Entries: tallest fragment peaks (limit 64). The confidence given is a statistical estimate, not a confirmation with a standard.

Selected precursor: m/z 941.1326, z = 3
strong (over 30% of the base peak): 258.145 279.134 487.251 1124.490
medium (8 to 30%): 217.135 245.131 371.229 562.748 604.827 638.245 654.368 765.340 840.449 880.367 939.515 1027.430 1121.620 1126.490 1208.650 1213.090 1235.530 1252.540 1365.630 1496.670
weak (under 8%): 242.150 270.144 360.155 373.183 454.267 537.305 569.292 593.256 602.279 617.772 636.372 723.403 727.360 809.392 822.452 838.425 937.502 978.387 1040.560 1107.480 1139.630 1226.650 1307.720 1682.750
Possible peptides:
* SGIIDPGSIVTVSVMLQPFDYDPNEK (90%)
PTMs: none | Calculated monoisotopic mass: 2820.3892 Da | Precursor mass error: -4.7 ppm | Matched intensity: 70% | Bond coverage: 17 of 25 | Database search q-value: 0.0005 | Species: Mus musculus | Observed mass: 2820.376 Da
Peaks accounted for:
1124.490,y(9)+
487.251,y(4)+
258.145,b(3)+
562.748,y(9)++
1235.530,y(10)-NH3+
939.515,b(10)+
1208.650,b(13)-H2O+
638.245,internal PFDYD
880.367,y(7)+
1365.630,y(11)+
371.229,b(4)+
840.449,b(9)+
217.135,internal ML-CO
245.131,internal ML
765.340,y(6)+
1027.430,y(8)+
1121.620,b(12)-H2O+
1252.540,y(10)+
1496.670,y(12)+
602.279,y(5)+
1307.720,b(14)-H2O+
242.150,internal LQ
454.267,internal PGSIV
1139.630,b(12)+
360.155,internal PFD
617.772,y(10)-H2O++
727.360,b(8)+
1040.560,b(11)+
1226.650,b(13)+

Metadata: Sample from Mus musculus. The sample: material: brain. The proteins underwent trypsin digestion. The spectra were recorded on Q Exactive.